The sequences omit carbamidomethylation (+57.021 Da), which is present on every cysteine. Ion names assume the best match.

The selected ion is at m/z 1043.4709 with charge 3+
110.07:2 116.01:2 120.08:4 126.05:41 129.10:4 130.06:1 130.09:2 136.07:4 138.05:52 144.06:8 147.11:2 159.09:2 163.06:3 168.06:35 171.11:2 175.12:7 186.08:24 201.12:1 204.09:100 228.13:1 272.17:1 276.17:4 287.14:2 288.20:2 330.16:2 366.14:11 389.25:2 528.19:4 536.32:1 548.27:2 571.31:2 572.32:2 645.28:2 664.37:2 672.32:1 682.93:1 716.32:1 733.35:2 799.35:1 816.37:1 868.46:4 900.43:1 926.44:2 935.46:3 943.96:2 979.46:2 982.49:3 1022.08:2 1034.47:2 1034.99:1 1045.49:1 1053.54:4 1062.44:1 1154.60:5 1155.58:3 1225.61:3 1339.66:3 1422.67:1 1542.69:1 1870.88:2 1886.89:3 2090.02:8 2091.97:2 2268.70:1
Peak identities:
mz,ion
120.08,imm. F
138.05,oxonium HexNAc fragment
144.06,oxonium HexNAc fragment
168.06,oxonium HexNAc-2H2O
175.12,y1
186.08,oxonium HexNAc-H2O
204.09,oxonium HexNAc
276.17,y2
287.14,int(NAT)
330.16,b3
366.14,oxonium HexHexNAc
389.25,y3
528.19,oxonium Hex2HexNAc
536.32,y4
548.27,b5
645.28,b6-NH3
664.37,y5
716.32,b7-NH3
733.35,b7
816.37,b8-H2O
868.46,y7
943.96,Y0(2+)
982.49,y8
1053.54,y9
1154.60,y10
1225.61,y11
1339.66,y12
2090.02,Y1
Assignment: TDLFANATANGFQFITR plus an N-glycan near 1241 Da; its composition is open
Probability: 90%
Observed mass: 3127.391 Da

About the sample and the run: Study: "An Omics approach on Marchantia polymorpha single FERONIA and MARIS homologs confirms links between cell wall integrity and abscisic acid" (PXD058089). Sample organism: Marchantia polymorpha. Sample details: run type: fraction series; material: thallus with rhizoids; pooled conditions: Tak-1, Tak-2, Mpfer-1, Mpmri-1; extract: strong cation exchange fractionation; fraction: SCX fraction 8. Enzyme used for proteolysis: trypsin. Measured on Q Exactive Plus (HCD).